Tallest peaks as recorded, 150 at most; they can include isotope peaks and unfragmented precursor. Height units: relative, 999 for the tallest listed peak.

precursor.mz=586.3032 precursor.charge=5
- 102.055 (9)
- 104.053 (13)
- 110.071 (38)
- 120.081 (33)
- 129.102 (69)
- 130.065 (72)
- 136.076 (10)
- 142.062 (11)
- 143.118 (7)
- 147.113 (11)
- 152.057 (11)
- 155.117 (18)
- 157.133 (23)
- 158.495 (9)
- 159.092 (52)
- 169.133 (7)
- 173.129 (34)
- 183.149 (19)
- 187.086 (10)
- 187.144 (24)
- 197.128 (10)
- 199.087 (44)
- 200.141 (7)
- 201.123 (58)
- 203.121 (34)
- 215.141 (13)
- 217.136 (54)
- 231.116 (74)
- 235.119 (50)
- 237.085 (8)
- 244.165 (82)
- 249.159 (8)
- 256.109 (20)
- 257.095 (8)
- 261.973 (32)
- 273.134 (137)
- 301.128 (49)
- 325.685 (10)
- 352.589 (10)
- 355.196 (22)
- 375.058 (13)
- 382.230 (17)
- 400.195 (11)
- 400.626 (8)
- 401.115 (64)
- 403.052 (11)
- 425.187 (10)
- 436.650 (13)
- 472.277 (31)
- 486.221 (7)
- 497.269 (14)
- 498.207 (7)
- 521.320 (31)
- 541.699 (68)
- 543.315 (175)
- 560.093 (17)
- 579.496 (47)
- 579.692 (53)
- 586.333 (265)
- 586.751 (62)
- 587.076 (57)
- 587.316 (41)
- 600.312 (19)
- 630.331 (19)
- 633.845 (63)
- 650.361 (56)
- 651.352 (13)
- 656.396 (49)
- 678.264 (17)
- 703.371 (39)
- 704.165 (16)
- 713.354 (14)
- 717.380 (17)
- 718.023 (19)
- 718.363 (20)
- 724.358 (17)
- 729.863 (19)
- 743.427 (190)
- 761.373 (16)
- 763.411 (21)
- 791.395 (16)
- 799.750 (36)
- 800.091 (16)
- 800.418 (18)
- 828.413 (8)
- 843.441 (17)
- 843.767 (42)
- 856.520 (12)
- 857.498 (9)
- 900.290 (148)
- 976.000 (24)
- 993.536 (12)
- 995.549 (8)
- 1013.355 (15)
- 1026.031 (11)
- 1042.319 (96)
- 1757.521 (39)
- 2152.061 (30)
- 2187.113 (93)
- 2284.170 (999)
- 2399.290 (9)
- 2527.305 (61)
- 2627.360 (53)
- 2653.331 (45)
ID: NWVMIPHVTHFDKTDITELEAFRK
How sure: 90%
Next best: nothing close
Chemical formula: C134H203N35O37S
Calculated mass: 2926.4800 Da
Mass error: -0.1 ppm
Share of listed intensity explained: 46%
Bonds covered: 11 of 23
Species: Escherichia coli
Measured neutral mass: 2926.480 Da
Order not fixed by the main ion series: N1-W2, H7-V8, T9-I16, T17-E18, A21-R23
Annotation: 2284.170: y19, 273.134: a2, 2187.113: y18, 231.116: internal-VM, 129.102: y1-H2O, 201.123: internal-VT, 650.361: y5, 2627.360: y22, 159.092: W immonium, 235.119: internal-PH, 301.128: b2, 110.071: H immonium, 799.750: y20(3+), 203.121: internal-VM-CO, 173.129: internal-VT-CO, 120.081: F immonium, 521.320: y4, 187.144: internal-IT-CO, 976.000: y16(2+), 800.418: y20(3+) 2nd isotope, 717.380: y12-NH3(2+), 843.441: y21(3+), 724.358: b6-NH3, 382.230: y6(2+), 800.091: y20(3+) isotope, 497.269: y8(2+), 215.141: internal-IT, 104.053: M immonium, 993.536: y8, 147.113: y1, 400.195: b3, 197.128: internal-IT-H2O, 325.685: y5(2+), 102.055: E immonium

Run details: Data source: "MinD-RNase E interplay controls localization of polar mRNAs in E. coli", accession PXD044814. organism=Escherichia coli. Experimental condition: strain: chi1488 (minicell-producing); material: minicells (cell poles); extract: anti-GFP pull-down of MS2-GFP-bound RNA, on-bead tryptic digest. Digestion was done with trypsin. Analysis was carried out on Q Exactive Plus. The peak lists were processed by MaxQuant, which moves fragments of known charge to their 1+ m/z.